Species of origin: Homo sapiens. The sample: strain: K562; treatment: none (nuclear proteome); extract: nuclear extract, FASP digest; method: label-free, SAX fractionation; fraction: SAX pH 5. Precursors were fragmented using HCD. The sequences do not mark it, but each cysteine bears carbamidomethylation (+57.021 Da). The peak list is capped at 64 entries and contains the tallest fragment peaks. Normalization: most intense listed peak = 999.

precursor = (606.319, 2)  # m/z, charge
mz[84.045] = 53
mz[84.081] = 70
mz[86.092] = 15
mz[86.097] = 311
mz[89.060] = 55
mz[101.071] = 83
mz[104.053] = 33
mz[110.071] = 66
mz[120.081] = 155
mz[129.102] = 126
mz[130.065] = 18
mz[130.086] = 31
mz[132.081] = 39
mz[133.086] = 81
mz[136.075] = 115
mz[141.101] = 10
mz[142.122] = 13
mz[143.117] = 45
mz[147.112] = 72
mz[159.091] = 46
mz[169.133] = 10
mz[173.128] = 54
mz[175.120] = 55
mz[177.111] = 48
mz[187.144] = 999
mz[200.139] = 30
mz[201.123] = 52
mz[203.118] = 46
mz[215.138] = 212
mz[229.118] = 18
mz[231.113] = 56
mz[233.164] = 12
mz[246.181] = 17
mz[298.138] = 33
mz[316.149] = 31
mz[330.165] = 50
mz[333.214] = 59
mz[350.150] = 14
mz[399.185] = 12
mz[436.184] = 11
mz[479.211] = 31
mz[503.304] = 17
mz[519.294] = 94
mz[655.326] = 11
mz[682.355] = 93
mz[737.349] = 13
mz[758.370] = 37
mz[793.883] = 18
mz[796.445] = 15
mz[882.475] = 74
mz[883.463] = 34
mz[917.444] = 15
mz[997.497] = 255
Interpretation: TLDSLYWSVK
Confidence in the match: 99%
Next best: none
Modified residues: none
Elemental formula: C57H86N12O17
Theoretical neutral mass: 1210.6234 Da
Source protein: Ribosomal biogenesis protein LAS1L (LAS1L, Q9Y4W2)
Residues: 531-540
Organism: Homo sapiens
Neutral mass: 1210.623 Da
Fragment annotation:
- a2, 187.14
- imm(L/I), 86.10
- y8, 997.50
- b2, 215.14
- y1-H2O, 129.10
- imm(Y), 136.08
- y4, 519.29
- y5, 682.36
- y7, 882.48
- y1, 147.11
- imm(K-NH3), 84.08
- y3, 333.21
- int SL-CO, 173.13
- int SL, 201.12
- b3, 330.17
- imm(W), 159.09
- int LDS-H2O, 298.14
- y1-NH3, 130.09
- int DSLY, 479.21
- int LDS, 316.15
- int LD, 229.12
- y2, 246.18
- int YW, 350.15
- b4-H2O, 399.19